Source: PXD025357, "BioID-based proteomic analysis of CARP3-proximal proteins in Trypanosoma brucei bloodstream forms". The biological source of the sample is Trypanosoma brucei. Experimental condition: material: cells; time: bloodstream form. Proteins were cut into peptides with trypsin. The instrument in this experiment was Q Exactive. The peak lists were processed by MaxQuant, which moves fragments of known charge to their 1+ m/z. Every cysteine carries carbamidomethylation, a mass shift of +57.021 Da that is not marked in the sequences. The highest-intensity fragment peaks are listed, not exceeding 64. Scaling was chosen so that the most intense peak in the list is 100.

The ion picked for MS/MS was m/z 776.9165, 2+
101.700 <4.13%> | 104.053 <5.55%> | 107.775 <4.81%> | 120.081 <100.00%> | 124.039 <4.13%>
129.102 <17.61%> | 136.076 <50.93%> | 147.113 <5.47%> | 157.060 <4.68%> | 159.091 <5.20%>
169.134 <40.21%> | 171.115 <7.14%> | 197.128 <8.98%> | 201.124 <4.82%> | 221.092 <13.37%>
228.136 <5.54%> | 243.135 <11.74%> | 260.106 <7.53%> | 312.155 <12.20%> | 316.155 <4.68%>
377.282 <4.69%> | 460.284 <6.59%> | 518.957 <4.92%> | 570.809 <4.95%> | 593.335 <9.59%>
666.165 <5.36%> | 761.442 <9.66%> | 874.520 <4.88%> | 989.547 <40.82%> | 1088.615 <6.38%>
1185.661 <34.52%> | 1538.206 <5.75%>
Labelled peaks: 120.081 imm(F), 129.102 y1-H2O, 136.076 imm(Y), 147.113 y1, 169.134 int(PV-CO), 197.128 int(PV), 201.124 int(SL), 221.092 b2, 312.155 int(PVD), 460.284 y4, 593.335 y11^2+, 761.442 y7, 874.520 y8, 989.547 y9, 1088.615 y10, 1185.661 y11
Peptide call: YGFPVDLTSLLAEK (high, 99%)
Modifications: none
Calculated monoisotopic mass: 1551.8185 Da
Precursor error: -0.0 ppm
Backbone bonds with an ion: 8 of 13
Protein's organism: Trypanosoma brucei
Measured neutral mass: 1551.818 Da
Order taken from the database: Y1-G2, T8-L10, L11-E13